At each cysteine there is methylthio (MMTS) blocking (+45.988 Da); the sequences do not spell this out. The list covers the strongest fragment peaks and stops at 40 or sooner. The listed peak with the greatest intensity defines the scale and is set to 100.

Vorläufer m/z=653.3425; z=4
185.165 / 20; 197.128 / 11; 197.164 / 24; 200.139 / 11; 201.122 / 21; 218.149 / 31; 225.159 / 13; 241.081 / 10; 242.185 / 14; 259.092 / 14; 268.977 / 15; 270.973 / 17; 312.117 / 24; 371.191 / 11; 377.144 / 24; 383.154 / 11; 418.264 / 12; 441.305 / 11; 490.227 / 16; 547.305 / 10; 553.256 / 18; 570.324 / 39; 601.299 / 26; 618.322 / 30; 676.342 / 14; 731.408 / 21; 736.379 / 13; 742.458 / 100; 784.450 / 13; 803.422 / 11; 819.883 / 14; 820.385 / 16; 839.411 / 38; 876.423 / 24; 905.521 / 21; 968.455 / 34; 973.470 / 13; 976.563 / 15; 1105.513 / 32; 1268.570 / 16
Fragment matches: {"200.139": "y2-H2O+", "201.122": "y2-NH3+", "218.149": "y2+", "225.159": "b2-NH3+", "241.081": "EE-H2O internal", "242.185": "b2+", "259.092": "EE internal", "371.191": "IEQ internal", "377.144": "FND internal", "418.264": "y4+", "490.227": "IFND internal", "547.305": "y5+", "553.256": "y9++", "601.299": "b5-NH3+", "618.322": "b5+", "676.342": "y6+", "731.408": "b6+", "819.883": "y13++", "820.385": "y13++ 13C", "839.411": "y7+", "876.423": "y14++", "968.455": "y8+", "1105.513": "y9+", "1268.570": "y10+"}
Proposed peptides:
1. KIFNDLKIEQLYHEYEESIAK (very strong)
Modified residues: none
Molecular formula: C120H184N28O37
Error: +1.2 ppm
Intensity explained: 57%
Bonds covered: 13 of 20
Protein's organism: Saccharomyces cerevisiae
Observed mass: 2609.341 Da
Residues whose order the peaks leave open: K1-I2, F3-D5, E9-L11, S18-I19, A20-K21

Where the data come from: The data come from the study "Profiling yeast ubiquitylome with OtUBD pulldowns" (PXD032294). In terms of species, the sample is from Saccharomyces cerevisiae. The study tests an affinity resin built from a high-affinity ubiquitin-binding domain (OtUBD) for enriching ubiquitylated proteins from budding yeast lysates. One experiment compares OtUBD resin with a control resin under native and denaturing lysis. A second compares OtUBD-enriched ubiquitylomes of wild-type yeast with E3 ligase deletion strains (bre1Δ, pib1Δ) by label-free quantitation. The sample: material: whole cell lysate, affinity pulldown eluate; medium: YPD; time: mid-exponential phase. Peptides were generated by digestion with trypsin. Instrument = Q Exactive.